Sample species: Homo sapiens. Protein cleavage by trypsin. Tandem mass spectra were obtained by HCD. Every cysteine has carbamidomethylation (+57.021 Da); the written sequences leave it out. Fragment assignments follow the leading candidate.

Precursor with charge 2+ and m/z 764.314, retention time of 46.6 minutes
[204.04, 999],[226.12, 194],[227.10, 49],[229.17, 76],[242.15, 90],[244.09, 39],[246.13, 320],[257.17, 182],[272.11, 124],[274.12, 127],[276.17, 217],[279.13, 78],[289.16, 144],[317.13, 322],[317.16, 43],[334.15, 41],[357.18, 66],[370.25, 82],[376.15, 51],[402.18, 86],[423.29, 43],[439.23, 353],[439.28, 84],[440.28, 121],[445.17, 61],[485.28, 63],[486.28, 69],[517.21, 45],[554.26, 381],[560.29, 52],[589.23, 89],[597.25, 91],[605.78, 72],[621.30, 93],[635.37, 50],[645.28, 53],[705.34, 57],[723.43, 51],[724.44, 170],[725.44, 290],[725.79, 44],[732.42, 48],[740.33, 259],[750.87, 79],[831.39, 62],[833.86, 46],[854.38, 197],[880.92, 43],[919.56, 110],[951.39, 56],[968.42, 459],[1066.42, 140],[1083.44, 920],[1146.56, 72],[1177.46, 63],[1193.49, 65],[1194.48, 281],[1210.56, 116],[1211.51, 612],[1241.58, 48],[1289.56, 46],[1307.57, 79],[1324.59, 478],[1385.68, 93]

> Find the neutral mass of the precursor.
Taking the proton mass 1.00728 off the m/z and then multiplying by 2 gives 1526.613 Da.

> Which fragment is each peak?
204.04 b1
1083.44 y8
1211.51 y9
1324.59 y10
968.42 y7
554.26 y4
439.23 y3
317.13 b2
1194.48 y9-NH3
740.33 y5
276.17 y2
854.38 y6
1066.42 y8-NH3
597.25 y9-H2O^2
242.15 LQ internal
1307.57 y10-NH3
357.18 LQD internal
1193.49 y9-H2O
951.39 y7-NH3
244.09 QD internal

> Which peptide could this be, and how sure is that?
[Carbamyl]-CLQDNNWDYTR (almost certain, 99%)

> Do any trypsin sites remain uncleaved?
The peptide contains none.

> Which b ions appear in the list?
b1 and b2.

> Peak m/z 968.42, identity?
m/z 968.42 is assigned as y7, that is, the last 7 residues (NNWDYTR), charge 1+.